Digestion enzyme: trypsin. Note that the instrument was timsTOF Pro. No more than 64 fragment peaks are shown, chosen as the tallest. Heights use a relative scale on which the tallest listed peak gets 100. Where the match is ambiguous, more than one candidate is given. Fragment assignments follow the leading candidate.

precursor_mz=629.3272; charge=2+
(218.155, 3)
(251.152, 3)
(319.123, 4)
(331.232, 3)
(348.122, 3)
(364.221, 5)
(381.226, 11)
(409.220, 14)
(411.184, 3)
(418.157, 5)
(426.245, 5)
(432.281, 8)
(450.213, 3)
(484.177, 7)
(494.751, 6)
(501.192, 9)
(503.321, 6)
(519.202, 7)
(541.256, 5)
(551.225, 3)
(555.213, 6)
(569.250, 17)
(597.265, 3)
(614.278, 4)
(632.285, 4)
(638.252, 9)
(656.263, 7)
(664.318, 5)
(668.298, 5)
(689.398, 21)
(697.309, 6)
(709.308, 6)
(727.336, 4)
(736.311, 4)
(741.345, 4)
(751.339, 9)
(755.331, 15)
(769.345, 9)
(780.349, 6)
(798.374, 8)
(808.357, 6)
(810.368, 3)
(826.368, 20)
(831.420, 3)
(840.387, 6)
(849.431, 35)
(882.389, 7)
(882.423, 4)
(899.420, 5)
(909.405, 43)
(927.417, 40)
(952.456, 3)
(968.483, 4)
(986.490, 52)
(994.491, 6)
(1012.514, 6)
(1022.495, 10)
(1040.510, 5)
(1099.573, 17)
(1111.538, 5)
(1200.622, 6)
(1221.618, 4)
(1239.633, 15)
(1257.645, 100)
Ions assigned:
- y3, 331.232
- y4, 432.281
- y5, 503.321
- y6, 689.398
- y7, 849.431
- y8, 986.490
- y9, 1099.573
- y10, 1200.622
- b4, 409.220
- b5, 569.250
- b6, 755.331
- b7, 826.368
- b8, 927.417
- b9, 1040.510
- b10, 1111.538
- y7-H2O, 831.420
- y8-H2O, 968.483
- b7-H2O, 808.357
- b8-H2O, 909.405
- b9-H2O, 1022.495
- a4, 381.226
- a5, 541.256
- a6, 727.336
- a7, 798.374
- a8, 899.420
- parent, 1257.645
- LH internal, 251.152
- LHC[+57.0215] internal, 411.184
- C[+57.0215]WA internal, 418.157
- HC[+57.0215]W internal, 484.177
- C[+57.0215]WAT internal, 519.202
- HC[+57.0215]WA internal, 555.213
- LHC[+57.0215]W internal, 597.265
Possible peptides:
1) GTLHC[+57.0215]WATIAK	0.99
Error: +5.0 ppm; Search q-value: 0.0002; Neutral mass: 1256.640 Da